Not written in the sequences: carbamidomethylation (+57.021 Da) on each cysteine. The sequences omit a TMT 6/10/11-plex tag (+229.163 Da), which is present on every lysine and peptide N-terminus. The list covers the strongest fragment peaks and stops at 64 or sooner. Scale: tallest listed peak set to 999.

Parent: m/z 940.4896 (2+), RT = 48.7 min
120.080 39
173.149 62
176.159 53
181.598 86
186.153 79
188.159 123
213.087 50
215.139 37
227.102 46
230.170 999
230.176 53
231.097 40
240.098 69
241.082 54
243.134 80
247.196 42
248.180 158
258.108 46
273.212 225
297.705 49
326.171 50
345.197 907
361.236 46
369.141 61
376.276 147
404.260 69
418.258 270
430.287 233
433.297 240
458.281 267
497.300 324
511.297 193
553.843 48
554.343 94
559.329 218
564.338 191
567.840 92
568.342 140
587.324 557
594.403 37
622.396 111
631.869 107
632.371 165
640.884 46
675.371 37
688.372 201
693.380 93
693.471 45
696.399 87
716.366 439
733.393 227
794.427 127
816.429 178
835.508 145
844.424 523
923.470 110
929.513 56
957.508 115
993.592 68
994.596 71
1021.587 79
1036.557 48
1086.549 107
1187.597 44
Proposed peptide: DLEEQIETEMGK
Est. probability: 99%
Modifications: only the fixed ones; Formula: C74[13C]8H136N16[15N]2O29S; Calculated mass: 1878.9650 Da; Explained intensity: 63%; Bond coverage: 11 of 11; From protein: Coiled-coil domain-containing protein 22 (Ccdc22, P86182); Taxon: Rattus norvegicus; Measured neutral mass: 1878.965 Da
Fragment assignments: 230.170 = tag ion | 345.197 = b1 | 587.324 = b3 | 844.424 = b5 | 716.366 = b4 | 458.281 = b2 | 433.297 = y2 | 430.287 = a2 | 559.329 = a3 | 688.372 = a4 | 564.338 = y3 | 816.429 = a5 | 376.276 = y1 | 794.427 = y5 | 957.508 = b6 | 923.470 = y6 | 1086.549 = b7 | 693.380 = y4 | 243.134 = int(LE) | 240.098 = int(EQ-H2O) | 929.513 = a6 | 213.087 = int(ET-H2O) | 1036.557 = y7 | 258.108 = int(EQ) | 1187.597 = b8 | 231.097 = int(ET) | 675.371 = y4-H2O | 215.139 = int(LE-CO)

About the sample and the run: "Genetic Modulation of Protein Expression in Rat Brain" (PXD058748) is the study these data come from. The biological material was derived from Rattus norvegicus. Conditions of this sample: material: whole brain. Digestion: trypsin. Instrument: Orbitrap Fusion (fragmentation by HCD).